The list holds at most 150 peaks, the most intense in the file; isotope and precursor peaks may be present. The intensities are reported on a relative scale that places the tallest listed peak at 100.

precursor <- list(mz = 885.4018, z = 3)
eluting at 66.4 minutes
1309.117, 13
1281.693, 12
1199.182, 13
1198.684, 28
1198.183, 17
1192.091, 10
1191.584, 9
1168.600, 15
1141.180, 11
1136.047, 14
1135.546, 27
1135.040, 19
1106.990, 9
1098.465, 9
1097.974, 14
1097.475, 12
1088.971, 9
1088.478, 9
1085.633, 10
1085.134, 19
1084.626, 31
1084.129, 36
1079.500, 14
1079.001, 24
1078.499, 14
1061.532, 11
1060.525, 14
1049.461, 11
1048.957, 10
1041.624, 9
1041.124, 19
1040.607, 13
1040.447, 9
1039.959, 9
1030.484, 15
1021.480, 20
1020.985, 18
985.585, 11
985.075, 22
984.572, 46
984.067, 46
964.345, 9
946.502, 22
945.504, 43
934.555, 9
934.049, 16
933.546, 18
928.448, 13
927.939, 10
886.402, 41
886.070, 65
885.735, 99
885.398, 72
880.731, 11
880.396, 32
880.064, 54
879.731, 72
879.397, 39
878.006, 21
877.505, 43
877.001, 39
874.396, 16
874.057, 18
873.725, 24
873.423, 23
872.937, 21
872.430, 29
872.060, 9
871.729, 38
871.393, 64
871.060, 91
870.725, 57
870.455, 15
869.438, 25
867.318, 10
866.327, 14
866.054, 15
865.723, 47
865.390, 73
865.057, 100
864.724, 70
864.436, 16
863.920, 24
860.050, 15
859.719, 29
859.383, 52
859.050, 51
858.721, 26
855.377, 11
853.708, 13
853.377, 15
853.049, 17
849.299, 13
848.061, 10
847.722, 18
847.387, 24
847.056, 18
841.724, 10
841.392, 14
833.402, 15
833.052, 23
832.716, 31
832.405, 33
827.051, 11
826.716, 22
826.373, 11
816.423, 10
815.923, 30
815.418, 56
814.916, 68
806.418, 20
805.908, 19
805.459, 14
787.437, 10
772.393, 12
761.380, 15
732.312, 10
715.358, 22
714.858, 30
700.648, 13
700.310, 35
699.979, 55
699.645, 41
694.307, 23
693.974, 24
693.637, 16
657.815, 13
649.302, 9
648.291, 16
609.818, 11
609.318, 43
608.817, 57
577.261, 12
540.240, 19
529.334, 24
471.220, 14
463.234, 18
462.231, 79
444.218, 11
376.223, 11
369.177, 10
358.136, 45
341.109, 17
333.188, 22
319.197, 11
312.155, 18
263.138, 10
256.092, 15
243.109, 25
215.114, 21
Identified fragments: 333.188 = y3 +ASR | 462.231 = y4 +E | 577.261 = y5 +D | 648.291 = y6 +A | 761.380 = y7 +L | 945.504 = y9 +LA | 1060.525 = y10 +D | 608.817 = y11^2 +R | 714.858 = y13^2 +PD | 814.916 = y15^2 +SL | 872.430 = y16^2 +D | 847.056 = y22^3 | 444.218 = y4-H2O | 657.815 = y12-NH3^2 | 805.908 = y15-H2O^2 | 863.920 = y16-NH3^2 | 927.939 = y17-H2O^2 | 1020.985 = y18-H2O^2 | 1097.475 = y19-H2O^2 | 312.155 = b3-H2O | 1088.478 = b19-NH3^2 | 879.397 = precursor-H2O^3 | 879.731 = precursor-NH3^3 | 885.398 = precursor^3 | 463.234 = y4 13C | 609.318 = y11^2 13C | 609.818 = y11^2 13C2 | 715.358 = y13^2 13C | 815.418 = y15^2 13C | 815.923 = y15^2 13C2 | 816.423 = y15^2 13C3 | 847.387 = y22^3 13C | 847.722 = y22^3 13C2 | 848.061 = y22^3 13C3 | 872.937 = y16^2 13C | 880.064 = precursor-NH3^3 13C | 880.396 = precursor-NH3^3 13C2 | 880.731 = precursor-NH3^3 13C3 | 885.735 = precursor^3 13C | 886.070 = precursor^3 13C2 | 886.402 = precursor^3 13C3 | 928.448 = y17-H2O^2 13C | 946.502 = y9 13C | 1021.480 = y18-H2O^2 13C | 1061.532 = y10 13C | 1088.971 = b19-NH3^2 13C | 1097.974 = y19-H2O^2 13C
First choice: DTILDWEDSLPDRDLALADEASR + a calcium ion in place of two protons (+37.947 Da) (site open) - 90%
Protein: NAD-dependent protein deacylase sirtuin-6 (SIRT6, Q8N6T7) | Protein's organism: Homo sapiens

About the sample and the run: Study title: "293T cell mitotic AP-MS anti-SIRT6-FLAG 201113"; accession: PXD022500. Source organism: Homo sapiens. Recorded for this sample: strain: HEK293T; material: cells; treatment: paclitaxel (mitotic arrest); time: mitosis; medium: DMEM with 10% fetal bovine serum; extract: anti-FLAG immunoprecipitation, in-gel digest. Peptides were produced with trypsin as the protease. Tandem mass spectra were obtained on Q Exactive HF by means of HCD fragmentation.